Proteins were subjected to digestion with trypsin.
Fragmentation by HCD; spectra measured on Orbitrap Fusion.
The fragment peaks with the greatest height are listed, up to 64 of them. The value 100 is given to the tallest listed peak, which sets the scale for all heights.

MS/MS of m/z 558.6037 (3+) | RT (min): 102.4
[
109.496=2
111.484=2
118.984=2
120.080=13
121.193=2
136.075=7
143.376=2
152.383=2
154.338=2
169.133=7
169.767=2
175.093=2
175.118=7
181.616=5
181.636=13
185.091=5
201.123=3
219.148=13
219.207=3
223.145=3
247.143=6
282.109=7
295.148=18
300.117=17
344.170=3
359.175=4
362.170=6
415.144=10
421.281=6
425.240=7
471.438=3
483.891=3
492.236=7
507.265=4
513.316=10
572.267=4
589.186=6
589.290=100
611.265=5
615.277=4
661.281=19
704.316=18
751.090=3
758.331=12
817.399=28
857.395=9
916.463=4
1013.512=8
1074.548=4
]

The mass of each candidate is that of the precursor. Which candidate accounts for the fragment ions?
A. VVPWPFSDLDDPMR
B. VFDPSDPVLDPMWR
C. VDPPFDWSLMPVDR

Answer: B
How many b and y ions does each candidate match? 1 for A, 14 for B and 2 for C.

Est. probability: 99%
Matched peaks: F immonium 120.080; y1 175.118; int. PS 185.091; a2 219.148; b2 247.143; int. DPS-H2O 282.109; y4++ 295.148; int. DPS 300.117; y2-NH3 344.170; b3 362.170; int. DPSD 415.144; int. DPVL 425.240; y3 492.236; y8++ 507.265; y4-NH3 572.267; y4 589.290; b6 661.281; y5 704.316; b7 758.331; y6 817.399; b8 857.395; y7 916.463; y8 1013.512